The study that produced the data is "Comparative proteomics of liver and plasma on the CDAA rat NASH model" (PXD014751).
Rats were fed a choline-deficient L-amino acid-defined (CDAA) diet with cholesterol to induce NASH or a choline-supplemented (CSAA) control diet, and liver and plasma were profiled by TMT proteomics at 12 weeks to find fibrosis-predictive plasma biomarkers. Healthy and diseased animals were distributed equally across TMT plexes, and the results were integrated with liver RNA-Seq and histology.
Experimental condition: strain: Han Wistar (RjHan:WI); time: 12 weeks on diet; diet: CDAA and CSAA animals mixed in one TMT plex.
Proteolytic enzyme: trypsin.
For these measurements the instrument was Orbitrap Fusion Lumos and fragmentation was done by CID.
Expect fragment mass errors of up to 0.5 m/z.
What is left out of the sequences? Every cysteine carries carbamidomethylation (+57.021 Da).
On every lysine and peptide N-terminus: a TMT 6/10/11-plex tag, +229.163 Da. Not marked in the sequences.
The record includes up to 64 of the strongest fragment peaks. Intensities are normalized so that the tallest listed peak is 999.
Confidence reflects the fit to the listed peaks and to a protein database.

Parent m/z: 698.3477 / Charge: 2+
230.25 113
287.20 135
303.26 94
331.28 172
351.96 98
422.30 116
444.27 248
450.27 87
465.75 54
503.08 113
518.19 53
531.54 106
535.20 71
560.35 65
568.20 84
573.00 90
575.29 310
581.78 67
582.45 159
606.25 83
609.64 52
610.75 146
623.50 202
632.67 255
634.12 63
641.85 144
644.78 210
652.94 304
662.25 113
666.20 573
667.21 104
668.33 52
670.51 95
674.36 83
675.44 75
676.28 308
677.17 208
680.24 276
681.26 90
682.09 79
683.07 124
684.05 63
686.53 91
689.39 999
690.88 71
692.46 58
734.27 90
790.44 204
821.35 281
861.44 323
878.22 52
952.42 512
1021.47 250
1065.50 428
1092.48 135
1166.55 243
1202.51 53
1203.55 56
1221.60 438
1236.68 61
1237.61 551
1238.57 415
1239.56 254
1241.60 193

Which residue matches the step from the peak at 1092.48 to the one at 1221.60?
Gap: 129.12 | Match: glutamate (E) | Residue mass: 129.04

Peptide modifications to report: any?
Modifications to report: none.

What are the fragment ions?
535.20 [y4], 606.25 [y5 +A], 734.27 [y6 +Q], 821.35 [y7 +S], 952.42 [y8 +M], 1065.50 [y9 +I], 331.28 [b1 +T], 444.27 [b2 +I], 575.29 [b3 +M], 662.25 [b4 +S], 790.44 [b5 +Q], 861.44 [b6 +A], 1021.47 [b7 +C], 1092.48 [b8 +A], 1221.60 [b9 +E], 287.20 [y2-NH3], 518.19 [y4-NH3], 1203.55 [b9-H2O], 303.26 [a1], 689.39 [parent-H2O++]

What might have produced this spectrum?
TIMSQACAER
Match confidence: near certain, 99%
Other contenders: -

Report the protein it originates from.
Protein DDI1 homolog 1 (Ddi1, A0JPP7), residues 272 to 281; it is shared, with other genes numbering 1.

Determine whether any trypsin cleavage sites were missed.
Zero missed sites.